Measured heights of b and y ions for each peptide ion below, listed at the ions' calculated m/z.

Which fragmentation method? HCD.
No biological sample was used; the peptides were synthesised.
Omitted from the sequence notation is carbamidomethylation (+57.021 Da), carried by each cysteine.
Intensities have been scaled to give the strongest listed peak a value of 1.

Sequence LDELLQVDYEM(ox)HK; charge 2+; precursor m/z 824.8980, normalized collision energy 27
358.161 ... 1.00 "b(3)", 1065.467 ... 0.92 "y(8)", 471.245 ... 0.85 "b(4)", 937.408 ... 0.81 "y(7)", 838.340 ... 0.72 "y(6)", 1178.551 ... 0.60 "y(9)", 584.329 ... 0.31 "b(5)", 229.118 ... 0.30 "b(2)", 723.313 ... 0.28 "y(5)", 710.842 ... 0.23 "y(11)^2+"
712.388 ... 0.17 "b(6)", 646.321 ... 0.16 "y(10)^2+", 589.779 ... 0.15 "y(9)^2+", 811.456 ... 0.13 "b(7)", 768.356 ... 0.13 "y(12)^2+", 560.250 ... 0.12 "y(4)", 431.207 ... 0.11 "y(3)", 284.172 ... 0.11 "y(2)", 926.483 ... 0.07 "b(8)", 1291.635 ... 0.06 "y(10)"
533.237 ... 0.05 "y(8)^2+", 147.113 ... 0.05 "y(1)"

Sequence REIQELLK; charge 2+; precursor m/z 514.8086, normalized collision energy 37
656.336 ... 1.00 "b(5)", 769.420 ... 0.41 "b(6)", 147.113 ... 0.40 "y(1)", 527.294 ... 0.23 "b(4)", 260.197 ... 0.19 "y(2)", 399.235 ... 0.13 "b(3)", 882.504 ... 0.11 "b(7)", 264.150 ... 0.09 "b(4)^2+", 328.672 ... 0.06 "b(5)^2+", 373.281 ... 0.04 "y(3)"
286.151 ... 0.03 "b(2)", 502.324 ... 0.01 "y(4)", 743.466 ... 0.01 "y(6)", 872.509 ... 0.01 "y(7)", 630.382 ... 0.01 "y(5)", 385.214 ... 0.01 "b(6)^2+"

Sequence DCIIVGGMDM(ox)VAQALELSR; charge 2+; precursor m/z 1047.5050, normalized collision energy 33
389.149 ... 1.00 "b(3)", 276.065 ... 0.71 "b(2)", 502.233 ... 0.37 "b(4)", 1493.709 ... 0.35 "y(14)", 887.495 ... 0.26 "y(8)", 504.278 ... 0.17 "y(4)", 816.457 ... 0.16 "y(7)", 688.399 ... 0.15 "y(6)", 375.235 ... 0.14 "y(3)", 1592.777 ... 0.12 "y(15)"
617.362 ... 0.12 "y(5)", 262.151 ... 0.11 "y(2)", 986.563 ... 0.10 "y(9)", 1436.687 ... 0.10 "y(13)", 1248.625 ... 0.08 "y(11)", 175.119 ... 0.07 "y(1)", 1133.598 ... 0.06 "y(10)", 601.301 ... 0.05 "b(5)", 1379.666 ... 0.04 "y(12)", 715.344 ... 0.03 "b(7)"
1705.861 ... 0.02 "y(16)", 796.892 ... 0.02 "y(15)^2+", 658.323 ... 0.01 "b(6)", 846.385 ... 0.01 "b(8)"

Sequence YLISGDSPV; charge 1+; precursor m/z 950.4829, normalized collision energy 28
215.139 ... 1.00 "y(2)", 277.155 ... 0.70 "b(2)", 561.251 ... 0.42 "y(6)", 736.351 ... 0.41 "b(7)", 302.171 ... 0.24 "y(3)", 649.319 ... 0.23 "b(6)", 390.239 ... 0.21 "b(3)", 674.336 ... 0.19 "y(7)", 477.271 ... 0.18 "b(4)", 534.292 ... 0.05 "b(5)"
833.404 ... 0.04 "b(8)", 474.219 ... 0.03 "y(5)", 787.420 ... 0.02 "y(8)", 417.198 ... 0.01 "y(4)", 118.086 ... 0.01 "y(1)"

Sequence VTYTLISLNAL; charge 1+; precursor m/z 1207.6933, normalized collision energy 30
578.318 ... 1.00 "b(5)", 465.234 ... 0.84 "b(4)", 201.123 ... 0.38 "b(2)", 691.403 ... 0.32 "b(6)", 1076.599 ... 0.24 "b(10)", 778.435 ... 0.16 "b(7)", 364.187 ... 0.15 "b(3)", 317.182 ... 0.11 "y(3)", 630.382 ... 0.06 "y(6)", 891.519 ... 0.05 "b(8)"
1005.562 ... 0.05 "b(9)", 517.298 ... 0.04 "y(5)", 430.266 ... 0.04 "y(4)", 203.139 ... 0.03 "y(2)"

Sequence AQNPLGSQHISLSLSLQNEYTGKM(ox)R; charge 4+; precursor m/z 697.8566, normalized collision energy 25
825.760 ... 1.00 "y(22)^3+", 863.774 ... 0.92 "y(23)^3+", 200.103 ... 0.71 "b(2)", 314.146 ... 0.26 "b(3)", 755.715 ... 0.15 "y(20)^3+", 871.941 ... 0.10 "y(15)^2+", 793.409 ... 0.09 "y(21)^3+", 671.825 ... 0.07 "y(11)^2+", 1133.570 ... 0.06 "b(11)", 771.883 ... 0.05 "y(13)^2+"
1133.068 ... 0.04 "y(20)^2+", 736.707 ... 0.03 "y(19)^3+", 771.382 ... 0.03 "y(6)", 507.271 ... 0.03 "y(4)", 828.425 ... 0.03 "y(14)^2+", 928.483 ... 0.03 "y(16)^2+", 728.367 ... 0.03 "y(12)^2+", 997.012 ... 0.03 "y(17)^2+", 608.318 ... 0.03 "y(5)", 796.395 ... 0.02 "b(8)"
628.309 ... 0.02 "y(10)^2+", 571.767 ... 0.02 "y(9)^2+", 1014.467 ... 0.02 "y(8)", 665.011 ... 0.02 "y(17)^3+", 1142.526 ... 0.02 "y(9)", 507.737 ... 0.02 "y(8)^2+", 524.283 ... 0.02 "b(5)", 467.230 ... 0.01 "b(9)^2+", 900.424 ... 0.01 "y(7)", 668.336 ... 0.01 "b(7)"
1104.557 ... 0.01 "y(19)^2+", 322.154 ... 0.01 "y(2)", 411.199 ... 0.01 "b(4)", 667.347 ... 0.01 "b(13)^2+", 1189.610 ... 0.01 "y(21)^2+", 175.119 ... 0.01 "y(1)", 386.195 ... 0.01 "y(6)^2+", 523.773 ... 0.01 "b(10)^2+", 623.831 ... 0.01 "b(12)^2+", 707.697 ... 0.01 "y(18)^3+"
1255.610 ... 0.01 "y(10)", 767.405 ... 0.01 "b(15)^2+", 619.324 ... 0.01 "y(16)^3+", 450.716 ... 0.01 "y(7)^2+", 448.219 ... 0.01 "y(11)^3+"

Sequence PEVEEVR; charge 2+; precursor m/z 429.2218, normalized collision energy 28
631.341 ... 1.00 "y(5)", 760.384 ... 0.78 "y(6)", 227.103 ... 0.55 "b(2)", 532.273 ... 0.32 "y(4)", 274.187 ... 0.23 "y(2)", 175.119 ... 0.15 "y(1)", 326.171 ... 0.09 "b(3)", 403.230 ... 0.07 "y(3)", 584.256 ... 0.07 "b(5)"